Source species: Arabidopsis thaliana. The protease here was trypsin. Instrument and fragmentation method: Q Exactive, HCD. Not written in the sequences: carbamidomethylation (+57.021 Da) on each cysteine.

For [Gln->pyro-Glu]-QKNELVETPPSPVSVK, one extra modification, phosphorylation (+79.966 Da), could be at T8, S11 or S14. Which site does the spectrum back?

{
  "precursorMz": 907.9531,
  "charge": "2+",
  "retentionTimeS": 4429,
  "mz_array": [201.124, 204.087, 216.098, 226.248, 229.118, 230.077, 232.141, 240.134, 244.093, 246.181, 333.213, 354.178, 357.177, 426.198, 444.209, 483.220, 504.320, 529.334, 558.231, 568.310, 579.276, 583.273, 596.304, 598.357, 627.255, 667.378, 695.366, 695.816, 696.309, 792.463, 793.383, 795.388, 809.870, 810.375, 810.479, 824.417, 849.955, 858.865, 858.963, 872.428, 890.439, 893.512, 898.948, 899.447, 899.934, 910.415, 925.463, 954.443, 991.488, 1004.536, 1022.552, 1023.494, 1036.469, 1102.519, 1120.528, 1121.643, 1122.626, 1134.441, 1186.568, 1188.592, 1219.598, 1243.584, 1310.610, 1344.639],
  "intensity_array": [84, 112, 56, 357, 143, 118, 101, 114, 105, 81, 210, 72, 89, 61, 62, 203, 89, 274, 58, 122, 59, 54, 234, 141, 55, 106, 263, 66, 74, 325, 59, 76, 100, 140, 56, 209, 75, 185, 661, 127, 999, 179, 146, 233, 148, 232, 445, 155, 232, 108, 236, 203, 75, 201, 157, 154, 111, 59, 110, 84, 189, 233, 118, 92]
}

The signal assigned to y7 at 793.383, y8 at 890.439 and b8 at 925.463 is compatible with S11 and not with T8. Localization to S11 is in line with y3 at 333.213 and y5 at 529.334; localization to S14 is not. Site = S11; peptide = [Gln->pyro-Glu]-QKNELVETPPS[Phospho]PVSVK.

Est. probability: 99%
Assignments:
216.098 NE-CO internal
240.134 b2
244.093 NE internal
246.181 y2
333.213 y3
354.178 b3
357.177 NEL internal
483.220 b4
529.334 y5
558.231 PPS[Phospho]PV internal
568.310 a5
579.276 b5-NH3
596.304 b5
598.357 y6-H3PO4
667.378 a6
695.366 b6
792.463 y8-H3PO4
793.383 y7
824.417 b7
858.963 precursor-H3PO4(2+)
872.428 y8-H2O
890.439 y8
893.512 y9-H3PO4
898.948 precursor-H2O(2+)
899.447 precursor-H2O(2+) 13C
925.463 b8
991.488 y9
1022.552 y10-H3PO4
1102.519 y10-H2O
1120.528 y10
1188.592 b11-H3PO4
1219.598 y11
Probably co-isolated: LDENTGYIDYDQLEK (2+), giving b2 229.118, y6 795.388, y7 910.415, y8 1023.494, y9 1186.568, y10 1243.584, y11 1344.639